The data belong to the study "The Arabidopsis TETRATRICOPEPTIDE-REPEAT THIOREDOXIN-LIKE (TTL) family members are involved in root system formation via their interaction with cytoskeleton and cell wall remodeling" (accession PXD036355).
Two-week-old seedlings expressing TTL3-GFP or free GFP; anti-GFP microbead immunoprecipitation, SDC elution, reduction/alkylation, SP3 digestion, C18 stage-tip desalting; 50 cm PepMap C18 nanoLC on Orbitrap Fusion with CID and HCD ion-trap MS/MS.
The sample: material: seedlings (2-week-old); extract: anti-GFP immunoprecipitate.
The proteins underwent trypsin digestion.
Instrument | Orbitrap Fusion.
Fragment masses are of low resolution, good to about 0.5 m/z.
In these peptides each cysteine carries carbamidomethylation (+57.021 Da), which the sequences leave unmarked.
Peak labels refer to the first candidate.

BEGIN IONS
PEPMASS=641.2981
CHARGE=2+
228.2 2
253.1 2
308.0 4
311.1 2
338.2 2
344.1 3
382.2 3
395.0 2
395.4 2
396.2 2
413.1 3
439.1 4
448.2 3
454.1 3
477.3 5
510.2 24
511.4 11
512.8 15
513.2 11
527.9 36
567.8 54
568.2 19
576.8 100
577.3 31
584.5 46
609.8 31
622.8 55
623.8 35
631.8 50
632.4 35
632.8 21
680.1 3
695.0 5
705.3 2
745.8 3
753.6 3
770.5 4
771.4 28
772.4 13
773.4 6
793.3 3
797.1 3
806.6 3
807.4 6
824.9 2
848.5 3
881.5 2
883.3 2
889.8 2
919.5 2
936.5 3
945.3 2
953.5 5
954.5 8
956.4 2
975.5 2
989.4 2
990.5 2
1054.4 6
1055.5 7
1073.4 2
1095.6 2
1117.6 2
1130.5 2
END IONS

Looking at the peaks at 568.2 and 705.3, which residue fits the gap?
The gap is 137.1, which matches histidine (H), residue mass 137.1.

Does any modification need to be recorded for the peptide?
Yes, the peptide is modified: oxidation on M4.

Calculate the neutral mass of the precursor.
1280.582 Da; that is (m/z − 1.00728) times 2.

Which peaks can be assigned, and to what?
338.2 = y2, 439.1 = y3, 568.2 = y4, 705.3 = y5, 953.5 = y7, 477.3 = y7++, 1054.4 = y8, 527.9 = y8++, 584.5 = y9++, 228.2 = b2, 577.3 = b5, 936.5 = y7-NH3, 311.1 = b3-H2O, 448.2 = a4, 631.8 = parent-H2O++

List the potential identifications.
  NLTM[Oxidation]THETYR (secure)

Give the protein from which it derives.
COP1-interactive protein 1 (CIP1, F4JZY1), residues 1438 to 1447 (other genes whose proteins hold it: 4).